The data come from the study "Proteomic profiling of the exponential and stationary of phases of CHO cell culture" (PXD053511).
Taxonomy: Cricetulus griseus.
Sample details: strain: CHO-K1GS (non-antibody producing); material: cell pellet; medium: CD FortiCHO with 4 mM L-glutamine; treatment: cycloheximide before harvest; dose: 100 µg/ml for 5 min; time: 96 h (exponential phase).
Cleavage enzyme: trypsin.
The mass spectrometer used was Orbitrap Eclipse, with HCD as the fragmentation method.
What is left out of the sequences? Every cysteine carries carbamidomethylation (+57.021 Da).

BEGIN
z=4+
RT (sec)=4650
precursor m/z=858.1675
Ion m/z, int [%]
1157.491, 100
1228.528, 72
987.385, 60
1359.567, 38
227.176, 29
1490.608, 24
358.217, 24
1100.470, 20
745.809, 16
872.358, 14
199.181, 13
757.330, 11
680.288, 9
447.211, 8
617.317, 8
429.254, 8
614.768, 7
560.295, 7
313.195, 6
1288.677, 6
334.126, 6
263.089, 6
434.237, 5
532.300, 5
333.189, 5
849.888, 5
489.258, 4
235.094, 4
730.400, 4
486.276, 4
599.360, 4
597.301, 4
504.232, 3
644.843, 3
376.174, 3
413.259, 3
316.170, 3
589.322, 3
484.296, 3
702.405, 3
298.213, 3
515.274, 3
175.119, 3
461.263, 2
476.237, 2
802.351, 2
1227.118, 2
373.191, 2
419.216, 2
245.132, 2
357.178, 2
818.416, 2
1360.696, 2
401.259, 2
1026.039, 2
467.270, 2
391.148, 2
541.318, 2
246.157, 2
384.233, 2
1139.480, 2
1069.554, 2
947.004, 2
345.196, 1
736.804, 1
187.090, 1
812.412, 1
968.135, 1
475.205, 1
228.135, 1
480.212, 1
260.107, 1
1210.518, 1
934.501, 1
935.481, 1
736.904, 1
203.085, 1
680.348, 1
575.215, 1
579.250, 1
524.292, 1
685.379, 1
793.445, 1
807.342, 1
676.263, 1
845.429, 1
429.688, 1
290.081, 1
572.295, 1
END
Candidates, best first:
  CEEGVTVTTPSMSGTGSYLALPALTNTHHELR: strong
Modified residues: only the fixed ones; Explained intensity: 4%; Bond coverage: 11 of 31; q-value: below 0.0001
Marked peaks: 175.119 (y1); 290.081 (b2); 575.215 (b5); 644.843 (y11 2+); 676.263 (b6); 736.904 (y13 2+); 793.445 (y14 2+); 818.416 (y23 3+); 947.004 (y17 2+); 1026.039 (y19 2+); 1069.554 (y20 2+); 1227.118 (y23 2+); 1288.677 (y11)
Probably mixed in: LLMMAGIDDCYTSAR [z=2] - 227.176 (b2); 246.157 (y2); 333.189 (y3); 358.217 (b3); 434.237 (y4); 489.258 (b4); 560.295 (b5); 597.301 (y5); 617.317 (b6); 730.400 (b7); 757.330 (y6); 845.429 (b8); 872.358 (y7); 987.385 (y8); 1100.470 (y9); 1157.491 (y10); 1228.528 (y11); 1359.567 (y12); 1490.608 (y13)